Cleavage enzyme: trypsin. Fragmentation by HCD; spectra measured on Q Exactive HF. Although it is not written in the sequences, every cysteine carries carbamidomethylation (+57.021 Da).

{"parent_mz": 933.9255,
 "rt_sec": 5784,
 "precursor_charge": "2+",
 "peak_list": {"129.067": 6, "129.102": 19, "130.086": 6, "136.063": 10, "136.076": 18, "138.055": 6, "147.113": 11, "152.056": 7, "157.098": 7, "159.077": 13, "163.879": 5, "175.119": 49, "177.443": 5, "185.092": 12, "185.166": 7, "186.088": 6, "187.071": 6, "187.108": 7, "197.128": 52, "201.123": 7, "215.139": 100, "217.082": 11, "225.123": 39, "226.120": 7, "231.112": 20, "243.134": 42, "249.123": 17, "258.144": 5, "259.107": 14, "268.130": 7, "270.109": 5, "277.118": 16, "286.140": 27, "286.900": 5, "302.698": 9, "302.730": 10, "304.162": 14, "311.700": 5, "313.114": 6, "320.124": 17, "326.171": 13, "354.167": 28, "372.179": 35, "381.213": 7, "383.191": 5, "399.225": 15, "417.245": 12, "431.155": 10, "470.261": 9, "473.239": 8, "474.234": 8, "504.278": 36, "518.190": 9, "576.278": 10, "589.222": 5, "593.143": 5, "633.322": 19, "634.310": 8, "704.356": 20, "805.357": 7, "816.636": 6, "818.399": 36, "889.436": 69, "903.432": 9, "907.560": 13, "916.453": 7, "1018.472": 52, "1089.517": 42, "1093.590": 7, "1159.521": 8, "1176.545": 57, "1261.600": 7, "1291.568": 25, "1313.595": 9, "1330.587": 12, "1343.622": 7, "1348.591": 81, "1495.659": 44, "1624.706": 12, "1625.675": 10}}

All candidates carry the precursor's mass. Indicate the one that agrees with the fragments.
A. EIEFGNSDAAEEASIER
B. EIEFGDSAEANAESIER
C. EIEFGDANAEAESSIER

Option B.

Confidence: 99%
Interpreted peaks: internal SA = 159.08, y1 = 175.12, internal AN = 186.09, internal SI = 201.12, a2 = 215.14, internal ES = 217.08, b2-H2O = 225.12, b2 = 243.13, internal EF-CO = 249.12, internal EF-H2O = 259.11, internal EF = 277.12, y2 = 304.16, internal FGD = 320.12, b3-H2O = 354.17, b3 = 372.18, y3 = 417.25, y4 = 504.28, y5 = 633.32, y6 = 704.36, y7 = 818.40, y8 = 889.44, y9 = 1018.47, y10 = 1089.52, y11-NH3 = 1159.52, y11 = 1176.55, y12 = 1291.57, y13-H2O = 1330.59, y13 = 1348.59, y14 = 1495.66, y15 = 1624.71